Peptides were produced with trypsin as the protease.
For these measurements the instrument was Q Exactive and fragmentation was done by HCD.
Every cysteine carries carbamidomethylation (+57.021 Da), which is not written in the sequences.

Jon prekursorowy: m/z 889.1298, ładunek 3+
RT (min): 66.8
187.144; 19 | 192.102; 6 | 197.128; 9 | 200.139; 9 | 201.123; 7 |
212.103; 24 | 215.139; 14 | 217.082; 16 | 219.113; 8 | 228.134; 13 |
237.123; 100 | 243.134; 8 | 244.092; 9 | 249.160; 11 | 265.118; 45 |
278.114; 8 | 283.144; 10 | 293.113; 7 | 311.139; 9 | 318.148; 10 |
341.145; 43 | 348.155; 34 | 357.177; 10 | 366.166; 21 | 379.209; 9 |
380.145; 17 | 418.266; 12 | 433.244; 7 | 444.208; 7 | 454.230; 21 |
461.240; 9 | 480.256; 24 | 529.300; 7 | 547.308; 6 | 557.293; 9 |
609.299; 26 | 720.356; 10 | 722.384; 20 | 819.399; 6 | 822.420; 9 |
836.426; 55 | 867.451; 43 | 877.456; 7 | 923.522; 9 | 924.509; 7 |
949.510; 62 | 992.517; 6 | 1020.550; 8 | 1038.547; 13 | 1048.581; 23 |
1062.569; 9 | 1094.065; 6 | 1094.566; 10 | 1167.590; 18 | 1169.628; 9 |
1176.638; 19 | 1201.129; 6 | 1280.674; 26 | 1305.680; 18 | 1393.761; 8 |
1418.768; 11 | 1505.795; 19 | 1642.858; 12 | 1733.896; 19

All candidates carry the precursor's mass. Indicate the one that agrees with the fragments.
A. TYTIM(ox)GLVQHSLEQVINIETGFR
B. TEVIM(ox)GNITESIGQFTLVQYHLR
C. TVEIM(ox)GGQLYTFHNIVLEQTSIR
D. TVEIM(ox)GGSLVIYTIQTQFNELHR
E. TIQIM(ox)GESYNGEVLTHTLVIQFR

Chosen: A (TYTIM(ox)GLVQHSLEQVINIETGFR). Ion types: b and y; matched: 17 for A, 2 for B, 2 for C, 2 for D and 1 for E.

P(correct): 99%
Explained peaks:
mz,ion
187.144,int TI-CO
197.128,int TI-H2O
200.139,int VQ-CO
201.123,int SL
215.139,int TI
228.134,int VQ
237.123,a2
243.134,int LE
265.118,b2
318.148,int IM(ox)G
348.155,b3-H2O
357.177,int EQV
366.166,b3
379.209,y3
461.240,b4-H2O
480.256,y4
609.299,y5
722.384,y6
819.399,y7-NH3
836.426,y7
877.456,b8-H2O
949.510,y8
1020.550,y18(2+)
1048.581,y9
1094.065,y19(2+)
1094.566,y19(2+) M+1
1176.638,y10
1201.129,y21(2+)
1305.680,y11
1418.768,y12
1505.795,y13
1642.858,y14